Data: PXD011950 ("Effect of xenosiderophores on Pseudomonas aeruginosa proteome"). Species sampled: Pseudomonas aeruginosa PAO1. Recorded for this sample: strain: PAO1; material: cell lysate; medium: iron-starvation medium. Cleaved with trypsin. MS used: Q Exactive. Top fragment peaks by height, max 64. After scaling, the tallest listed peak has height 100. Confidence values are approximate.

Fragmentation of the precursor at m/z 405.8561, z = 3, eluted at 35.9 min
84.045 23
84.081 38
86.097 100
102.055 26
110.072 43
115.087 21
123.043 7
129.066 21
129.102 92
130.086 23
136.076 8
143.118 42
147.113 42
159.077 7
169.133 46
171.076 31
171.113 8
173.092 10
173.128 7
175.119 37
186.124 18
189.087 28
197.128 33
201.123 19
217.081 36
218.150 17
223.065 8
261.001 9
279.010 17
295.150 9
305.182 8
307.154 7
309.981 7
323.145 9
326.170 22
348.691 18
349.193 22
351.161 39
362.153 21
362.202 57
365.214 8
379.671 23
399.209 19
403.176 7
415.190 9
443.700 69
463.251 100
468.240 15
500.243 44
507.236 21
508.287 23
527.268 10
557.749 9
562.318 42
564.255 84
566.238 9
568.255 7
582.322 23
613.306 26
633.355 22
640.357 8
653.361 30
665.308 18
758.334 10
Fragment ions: 175.119 is y1 +R; 507.236 is y5; 564.255 is y6 +G; 351.161 is y7^2+ +H; 758.334 is y8 +G; 379.671 is y8^2+; 415.190 is y9^2+ +A; 443.700 is y10^2+ +G; 500.243 is y11^2+ +L; 217.081 is b2 +TD; 189.087 is a2; 323.145 is int GAGH; 86.097 is imm L/I; 110.072 is imm H
Match: TDLGAGHGGMSGR
Confidence: very strong
Calculated monoisotopic mass: 1214.5462 Da | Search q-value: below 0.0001 | Source protein: Probable oligopeptidase (PA1304, Q9I440)
Apparently also in the isolation window: GKPVEAAVTGSAK (3+), giving 147.113 is y1; 186.124 is b2; 218.150 is y2; 305.182 is y3; 362.202 is y4; 463.251 is y5; 562.318 is y6; 582.322 is b6; 633.355 is y7; 653.361 is b7